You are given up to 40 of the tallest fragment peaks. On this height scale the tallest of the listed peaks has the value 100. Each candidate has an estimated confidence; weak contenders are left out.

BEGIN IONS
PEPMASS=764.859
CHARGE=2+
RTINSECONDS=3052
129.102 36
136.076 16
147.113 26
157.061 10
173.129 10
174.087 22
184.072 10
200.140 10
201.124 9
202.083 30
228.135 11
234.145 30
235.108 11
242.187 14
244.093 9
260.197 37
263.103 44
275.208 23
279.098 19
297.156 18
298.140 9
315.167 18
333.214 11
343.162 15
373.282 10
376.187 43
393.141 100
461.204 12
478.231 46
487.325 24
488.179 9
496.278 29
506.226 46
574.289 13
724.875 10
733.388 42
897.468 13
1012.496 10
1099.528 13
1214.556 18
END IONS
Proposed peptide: NSIDSN(deam)GSSAVYVSK
Chance of being right: 0.99
Molecular formula: C63H101N17O27
Theoretical neutral mass: 1527.7053 Da
Protein's organism: Fusobacterium nucleatum
Observed mass: 1527.703 Da
Matched peaks:
y1	147.113
y2	234.145
y3	333.214
y4	496.278
y9	897.468
y10	1012.496
y11	1099.528
y12	1214.556
b2	202.083
b3	315.167
y1-H2O	129.102
b2-H2O	184.072
b3-H2O	297.156
b3-NH3	298.140
a2	174.087
imm(Y)	136.076

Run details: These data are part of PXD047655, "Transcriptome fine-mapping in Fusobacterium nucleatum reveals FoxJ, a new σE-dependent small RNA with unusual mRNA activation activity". Organism of origin: Fusobacterium nucleatum subsp. nucleatum ATCC 23726. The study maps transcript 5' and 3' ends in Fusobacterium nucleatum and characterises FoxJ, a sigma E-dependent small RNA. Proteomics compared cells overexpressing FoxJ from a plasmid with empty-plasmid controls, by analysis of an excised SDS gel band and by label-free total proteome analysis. Conditions of this sample: strain: ATCC 23726; material: cells; genome: NZ_CP028109.1. Proteolysis was carried out with trypsin. Instrument: Orbitrap Fusion, HCD.